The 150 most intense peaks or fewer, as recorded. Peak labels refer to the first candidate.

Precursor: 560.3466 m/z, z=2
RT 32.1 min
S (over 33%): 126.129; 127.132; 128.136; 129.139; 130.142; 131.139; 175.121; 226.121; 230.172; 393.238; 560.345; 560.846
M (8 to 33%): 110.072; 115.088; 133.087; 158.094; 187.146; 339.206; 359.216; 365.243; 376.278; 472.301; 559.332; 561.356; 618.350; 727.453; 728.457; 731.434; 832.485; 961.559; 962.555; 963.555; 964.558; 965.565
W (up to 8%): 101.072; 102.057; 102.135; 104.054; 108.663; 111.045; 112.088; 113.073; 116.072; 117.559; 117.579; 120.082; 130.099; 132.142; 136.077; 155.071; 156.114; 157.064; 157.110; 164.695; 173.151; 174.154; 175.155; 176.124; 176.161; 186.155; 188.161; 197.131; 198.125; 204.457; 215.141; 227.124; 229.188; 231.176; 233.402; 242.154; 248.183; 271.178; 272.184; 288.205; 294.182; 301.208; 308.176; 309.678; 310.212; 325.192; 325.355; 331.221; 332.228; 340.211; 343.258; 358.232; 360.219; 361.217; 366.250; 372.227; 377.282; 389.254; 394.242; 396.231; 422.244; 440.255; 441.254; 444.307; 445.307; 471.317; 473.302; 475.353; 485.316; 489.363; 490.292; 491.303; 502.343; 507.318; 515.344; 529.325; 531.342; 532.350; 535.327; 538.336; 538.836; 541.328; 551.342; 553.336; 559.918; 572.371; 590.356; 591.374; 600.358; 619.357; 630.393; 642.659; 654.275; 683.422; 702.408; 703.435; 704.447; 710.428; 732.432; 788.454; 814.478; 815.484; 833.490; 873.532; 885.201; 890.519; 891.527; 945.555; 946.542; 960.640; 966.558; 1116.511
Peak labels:
Q immonium 101.07
R-NH3 immonium 112.09
tag reporter 126.13
tag reporter 127.13
tag reporter 128.14
tag reporter 129.14
tag reporter 130.14
tag reporter 131.14
tag reporter M+1 132.14
Y immonium 136.08
y1-H2O+ 157.11
y1-NH3+ 158.09
y1+ 175.12
y1+ M+1 176.12
tag ion 230.17
tag ion M+1 231.18
y2-NH3+ 271.18
y2-NH3+ M+1 272.18
y2+ 288.21
internal PQL 339.21
internal PQL M+1 340.21
a1+ 365.24
a1+ M+1 366.25
y3-NH3+ 372.23
y3+ 389.25
b1+ 393.24
b1+ M+1 394.24
internal PQLT 440.26
y4-NH3+ 485.32
b2+ 490.29
y4+ 502.34
parent-H2O++ 551.34
internal PQLTI 553.34
parent++ 560.35
parent++ M+1 560.85
a3+ 590.36
b3+ 618.35
b3+ M+1 619.36
y5+ 630.39
a4+ 703.44
y6-NH3+ 710.43
y6+ 727.45
y6+ M+1 728.46
b4+ 731.43
b4+ M+1 732.43
b5-H2O+ 814.48
b5-H2O+ M+1 815.48
b5+ 832.49
b5+ M+1 833.49
Best candidate: [TMT6plex]-YPQLTIR [99%]
PTMs: a TMT 6/10/11-plex tag on the N-terminus; Molecular formula: C49[13C]4H87N12[15N]O13; Matched intensity: 72%; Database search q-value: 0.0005

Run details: The protease used was trypsin. Fragmented by HCD.